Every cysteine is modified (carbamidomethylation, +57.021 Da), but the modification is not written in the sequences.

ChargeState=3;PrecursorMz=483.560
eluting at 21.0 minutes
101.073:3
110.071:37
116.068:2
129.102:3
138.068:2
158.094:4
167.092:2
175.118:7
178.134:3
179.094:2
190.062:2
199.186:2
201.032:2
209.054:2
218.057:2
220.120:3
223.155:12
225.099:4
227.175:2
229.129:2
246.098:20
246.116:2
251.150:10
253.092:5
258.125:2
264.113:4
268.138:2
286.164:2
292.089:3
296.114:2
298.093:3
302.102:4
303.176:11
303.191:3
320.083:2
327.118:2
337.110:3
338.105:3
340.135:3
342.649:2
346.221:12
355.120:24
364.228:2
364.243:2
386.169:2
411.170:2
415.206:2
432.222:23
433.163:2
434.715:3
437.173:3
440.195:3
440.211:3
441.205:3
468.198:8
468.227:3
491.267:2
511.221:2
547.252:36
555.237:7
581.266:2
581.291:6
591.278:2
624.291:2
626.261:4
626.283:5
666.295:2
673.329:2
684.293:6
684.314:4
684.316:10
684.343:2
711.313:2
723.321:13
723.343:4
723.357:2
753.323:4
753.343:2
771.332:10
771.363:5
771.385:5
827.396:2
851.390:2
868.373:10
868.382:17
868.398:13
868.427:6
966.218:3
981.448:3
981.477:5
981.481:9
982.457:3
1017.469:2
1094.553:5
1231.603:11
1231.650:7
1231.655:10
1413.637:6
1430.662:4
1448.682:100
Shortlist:
- GCHILPSHDEGAR - 99%
Elemental formula: C59H93N21O20S
Monoisotopic mass: 1447.6626 Da
Bond coverage: 10 of 12
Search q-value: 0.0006
Protein: Polymeric immunoglobulin receptor (Pigr, O70570)
Protein's organism: Mus musculus
Neutral mass: 1447.658 Da
Residues whose order the peaks leave open: G1-C2, G11-A12
Identified fragments: 110.07 is imm H, 547.25 is y5+, 355.12 is b3+, 432.22 is y4+, 868.40 is y8+, 1231.60 is y11+, 303.18 is y3+, 771.33 is y7+, 468.20 is b4+, 175.12 is y1+, 581.29 is b5+, 981.48 is y9+, 1094.55 is y10+, 753.32 is y7-H2O+, 158.09 is y1-NH3+, 684.31 is y6+, 337.11 is b3-H2O+, 1017.47 is b9+, 386.17 is y7++, 190.06 is a2+, 229.13 is y2-NH3+, 327.12 is a3+, 218.06 is b2+, 666.30 is y6-H2O+

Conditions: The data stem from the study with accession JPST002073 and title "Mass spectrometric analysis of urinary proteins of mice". The biological source of the sample is Mus musculus. Sample conditions: material: urine. Proteolysis: trypsin. The instrument used was TripleTOF 5600.